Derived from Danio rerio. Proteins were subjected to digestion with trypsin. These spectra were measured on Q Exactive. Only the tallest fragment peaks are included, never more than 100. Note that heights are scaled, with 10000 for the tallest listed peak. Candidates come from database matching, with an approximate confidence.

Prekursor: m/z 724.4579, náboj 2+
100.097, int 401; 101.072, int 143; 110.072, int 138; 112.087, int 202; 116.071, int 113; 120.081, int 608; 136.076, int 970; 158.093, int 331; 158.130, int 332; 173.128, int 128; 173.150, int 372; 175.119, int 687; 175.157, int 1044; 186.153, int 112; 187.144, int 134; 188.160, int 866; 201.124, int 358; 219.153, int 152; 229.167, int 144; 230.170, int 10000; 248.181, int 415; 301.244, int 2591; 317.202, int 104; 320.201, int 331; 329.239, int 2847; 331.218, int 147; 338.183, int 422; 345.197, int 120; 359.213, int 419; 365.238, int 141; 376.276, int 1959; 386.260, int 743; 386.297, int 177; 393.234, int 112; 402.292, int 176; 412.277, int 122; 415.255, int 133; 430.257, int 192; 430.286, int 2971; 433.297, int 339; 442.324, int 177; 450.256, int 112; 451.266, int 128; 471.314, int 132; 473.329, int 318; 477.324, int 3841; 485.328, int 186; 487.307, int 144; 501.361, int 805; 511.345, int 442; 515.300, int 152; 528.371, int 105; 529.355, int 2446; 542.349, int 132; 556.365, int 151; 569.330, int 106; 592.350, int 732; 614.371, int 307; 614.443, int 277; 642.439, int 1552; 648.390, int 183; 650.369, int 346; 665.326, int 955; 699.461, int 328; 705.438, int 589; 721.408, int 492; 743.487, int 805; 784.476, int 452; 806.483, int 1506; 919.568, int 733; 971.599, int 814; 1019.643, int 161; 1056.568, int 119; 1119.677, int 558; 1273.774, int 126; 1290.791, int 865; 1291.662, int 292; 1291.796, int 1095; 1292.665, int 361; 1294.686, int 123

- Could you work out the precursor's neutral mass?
  By the relation M = (m/z − 1.00728) × 2, M is 1446.901 Da.

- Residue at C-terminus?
  Lysine, written K.

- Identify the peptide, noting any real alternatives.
  (tmt)-VTVITLDTK(tmt)
How sure: very strong

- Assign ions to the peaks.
  y1 376.276 | y2 477.324 | y3 592.350 | y4 705.438 | y5 806.483 | y6 919.568 | y8 1119.677 | b1 329.239 | b2 430.286 | b3 529.355 | b4 642.439 | b5 743.487 | b7 971.599 | b2-H2O 412.277 | b3-H2O 511.345 | a1 301.244 | a2 402.292 | a3 501.361 | a4 614.443 | internal TV-CO 173.128 | internal TV 201.124 | internal TVIT 415.255 | tag ion 230.170

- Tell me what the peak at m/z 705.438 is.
  Identity of m/z 705.438: y4 - the last 4 residues (LDTK), charge 1+.

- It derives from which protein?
  Myosin heavy chain, fast skeletal muscle (myhz1.3, B8A569), residues 60 to 68; number of other genes with the same peptide: 4.

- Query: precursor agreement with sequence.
  Theory gives m/z 724.4604; the error is then -3.5 ppm.

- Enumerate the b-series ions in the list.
  b1, b2, b3, b4, b5 and b7.